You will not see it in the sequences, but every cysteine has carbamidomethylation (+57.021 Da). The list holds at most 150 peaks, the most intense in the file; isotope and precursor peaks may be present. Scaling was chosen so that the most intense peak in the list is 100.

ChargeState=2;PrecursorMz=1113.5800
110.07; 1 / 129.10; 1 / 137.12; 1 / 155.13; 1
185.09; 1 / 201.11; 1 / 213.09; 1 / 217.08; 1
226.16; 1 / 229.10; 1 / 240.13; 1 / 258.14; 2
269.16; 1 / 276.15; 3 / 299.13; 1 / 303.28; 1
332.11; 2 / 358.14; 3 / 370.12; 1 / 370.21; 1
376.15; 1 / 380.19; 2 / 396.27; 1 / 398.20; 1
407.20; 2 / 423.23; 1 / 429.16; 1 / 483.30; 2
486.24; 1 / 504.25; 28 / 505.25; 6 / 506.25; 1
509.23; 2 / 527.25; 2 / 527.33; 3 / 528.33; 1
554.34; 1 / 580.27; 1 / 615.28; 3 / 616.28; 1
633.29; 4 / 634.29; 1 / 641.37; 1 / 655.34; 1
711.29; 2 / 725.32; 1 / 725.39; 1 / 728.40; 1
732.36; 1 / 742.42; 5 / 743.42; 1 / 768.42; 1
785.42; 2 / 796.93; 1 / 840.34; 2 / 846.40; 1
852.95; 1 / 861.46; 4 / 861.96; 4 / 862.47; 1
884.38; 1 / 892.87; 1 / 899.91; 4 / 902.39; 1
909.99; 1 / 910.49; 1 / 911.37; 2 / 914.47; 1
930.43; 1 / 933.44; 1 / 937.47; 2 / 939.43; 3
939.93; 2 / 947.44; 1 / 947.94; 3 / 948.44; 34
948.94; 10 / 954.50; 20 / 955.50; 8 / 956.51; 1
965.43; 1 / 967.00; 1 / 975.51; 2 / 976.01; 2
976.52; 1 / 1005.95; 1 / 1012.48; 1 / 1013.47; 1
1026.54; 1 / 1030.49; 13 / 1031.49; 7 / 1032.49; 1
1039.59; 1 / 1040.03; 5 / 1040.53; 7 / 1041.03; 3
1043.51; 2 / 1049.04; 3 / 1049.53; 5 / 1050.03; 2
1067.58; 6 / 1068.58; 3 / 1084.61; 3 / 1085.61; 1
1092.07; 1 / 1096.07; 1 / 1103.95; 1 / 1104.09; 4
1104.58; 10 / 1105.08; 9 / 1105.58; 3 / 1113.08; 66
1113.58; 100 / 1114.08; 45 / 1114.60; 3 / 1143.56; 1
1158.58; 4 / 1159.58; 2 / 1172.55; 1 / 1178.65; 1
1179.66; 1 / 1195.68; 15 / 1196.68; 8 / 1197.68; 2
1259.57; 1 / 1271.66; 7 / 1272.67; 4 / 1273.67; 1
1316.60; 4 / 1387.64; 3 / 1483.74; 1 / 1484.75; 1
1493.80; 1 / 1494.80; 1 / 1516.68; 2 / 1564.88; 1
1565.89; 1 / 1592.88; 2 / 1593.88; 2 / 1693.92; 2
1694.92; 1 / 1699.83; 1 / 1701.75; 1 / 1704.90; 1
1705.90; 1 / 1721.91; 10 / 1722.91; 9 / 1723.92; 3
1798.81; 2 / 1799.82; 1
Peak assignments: 129.10: y(1)-H2O, 185.09: internal PS, 201.11: internal PM-CO, 213.09: internal PD, 229.10: internal PM, 258.14: y(2)-H2O, 276.15: y(2), 299.13: internal PSN, 358.14: internal EPM, 398.20: internal PSNV, 407.20: y(3), 486.24: y(4)-H2O, 504.25: y(4), 505.25: y(4) iso1, 527.25: internal PSNVE, 527.33: b(4), 528.33: b(4) iso1, 615.28: y(5)-H2O, 616.28: y(5)-H2O iso1, 633.29: y(5), 634.29: y(5) iso1, 725.39: b(6)-NH3, 732.36: y(6), 742.42: b(6), 743.42: b(6) iso1, 796.93: b(14)^2, 846.40: y(7), 852.95: b(15)-NH3^2, 861.46: b(15)^2, 861.96: b(15)^2 iso1, 862.47: b(15)^2 iso2, 909.99: b(16)^2, 910.49: b(16)^2 iso1, 933.44: y(8), 937.47: b(8)-NH3, 954.50: b(8), 955.50: b(8) iso1, 956.51: b(8) iso2, 967.00: b(17)-NH3^2, 975.51: b(17)^2, 976.01: b(17)^2 iso1, 1012.48: y(9)-H2O, 1030.49: y(9), 1031.49: y(9) iso1, 1032.49: y(9) iso2, 1039.59: a(9), 1040.03: b(18)^2, 1040.53: b(18)^2 iso1, 1041.03: b(18)^2 iso2, 1067.58: b(9), 1068.58: b(9) iso1, 1113.08: p^2, 1113.58: p^2 iso1, 1114.08: p^2 iso2, 1158.58: y(10), 1159.58: y(10) iso1, 1178.65: b(10)-NH3, 1179.66: b(10)-NH3 iso1, 1195.68: b(10), 1196.68: b(10) iso1, 1197.68: b(10) iso2, 1271.66: y(11), 1272.67: y(11) iso1, 1273.67: y(11) iso2, 1483.74: y(13), 1484.75: y(13) iso1, 1493.80: b(13), 1494.80: b(13) iso1, 1564.88: a(14), 1565.89: a(14) iso1, 1592.88: b(14), 1593.88: b(14) iso1, 1693.92: a(15), 1694.92: a(15) iso1, 1704.90: b(15)-NH3, 1705.90: b(15)-NH3 iso1, 1721.91: b(15), 1722.91: b(15) iso1, 1723.92: b(15) iso2
Match: RKLETNPDIKPSNVEPMEK isolated at M+1
Chance of being right: 90%
Other candidates: none
Modifications: none; Monoisotopic mass: 2224.1522 Da; Explained intensity: 74%; Bonds covered: 13 of 18; Protein match: Guanine nucleotide-binding protein-like 3 (GNL3, Q9BVP2); Taxon: Homo sapiens; Order not shown by the fragments: R1-E4, T5-N6, P7-D8

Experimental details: Species of origin: Homo sapiens. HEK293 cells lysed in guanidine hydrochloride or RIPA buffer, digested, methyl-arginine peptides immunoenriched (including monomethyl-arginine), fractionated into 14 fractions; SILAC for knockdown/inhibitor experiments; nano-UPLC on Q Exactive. For digestion, trypsin was used. Tandem mass spectra were obtained by HCD.